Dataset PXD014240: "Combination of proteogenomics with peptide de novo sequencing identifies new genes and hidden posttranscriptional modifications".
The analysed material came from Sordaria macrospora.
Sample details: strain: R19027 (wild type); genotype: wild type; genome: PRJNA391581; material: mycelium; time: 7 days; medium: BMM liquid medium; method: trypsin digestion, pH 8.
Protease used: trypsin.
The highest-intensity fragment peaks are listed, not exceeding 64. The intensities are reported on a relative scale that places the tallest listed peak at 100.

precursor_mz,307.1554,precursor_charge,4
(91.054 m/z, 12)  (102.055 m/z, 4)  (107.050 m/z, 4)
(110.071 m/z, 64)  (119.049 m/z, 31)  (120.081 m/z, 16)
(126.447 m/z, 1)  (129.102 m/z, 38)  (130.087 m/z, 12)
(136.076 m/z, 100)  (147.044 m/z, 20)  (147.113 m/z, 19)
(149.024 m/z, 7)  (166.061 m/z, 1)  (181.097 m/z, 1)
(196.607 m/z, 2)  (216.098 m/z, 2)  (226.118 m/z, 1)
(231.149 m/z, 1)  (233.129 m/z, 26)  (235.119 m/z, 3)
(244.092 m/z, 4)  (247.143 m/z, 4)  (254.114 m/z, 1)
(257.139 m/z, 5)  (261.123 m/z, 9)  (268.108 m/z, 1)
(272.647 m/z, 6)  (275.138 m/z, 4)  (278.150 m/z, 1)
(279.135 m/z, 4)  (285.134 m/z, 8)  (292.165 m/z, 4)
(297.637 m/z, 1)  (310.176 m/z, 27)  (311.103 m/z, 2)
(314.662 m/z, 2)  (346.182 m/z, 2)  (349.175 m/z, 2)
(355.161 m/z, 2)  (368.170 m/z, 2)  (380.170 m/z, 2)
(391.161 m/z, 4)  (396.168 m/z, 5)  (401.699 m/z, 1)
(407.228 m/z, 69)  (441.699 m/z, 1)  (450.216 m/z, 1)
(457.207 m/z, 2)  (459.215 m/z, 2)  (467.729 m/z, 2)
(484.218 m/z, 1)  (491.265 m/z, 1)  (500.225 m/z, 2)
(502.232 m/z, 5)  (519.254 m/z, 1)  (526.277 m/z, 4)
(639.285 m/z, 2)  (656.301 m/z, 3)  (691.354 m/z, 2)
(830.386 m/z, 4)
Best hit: YKNEFHPYK (secure)
Calculated mass: 1224.5928 Da; Share of listed intensity explained: 77%; Bonds covered: 6 of 8; Protein's organism: Sordaria macrospora; Neutral mass: 1224.592 Da
Fragment ions: immonium E at 102.055 | immonium H at 110.071 | immonium F at 120.081 | y1-H2O+ at 129.102 | y1-NH3+ at 130.087 | immonium Y at 136.076 | y1+ at 147.113 | int. NE-CO at 216.098 | int. PY-CO at 233.129 | int. HP at 235.119 | int. NE at 244.092 | int. FH-CO at 257.139 | int. PY at 261.123 | y4++ at 272.647 | b2-NH3+ at 275.138 | int. FH at 285.134 | b2+ at 292.165 | y2+ at 310.176 | y5++ at 346.182 | int. NEF at 391.161 | y6-H2O++ at 401.699 | y3+ at 407.228 | y7-NH3++ at 459.215 | y7++ at 467.729 | int. KNEF at 519.254 | y4-H2O+ at 526.277 | y5+ at 691.354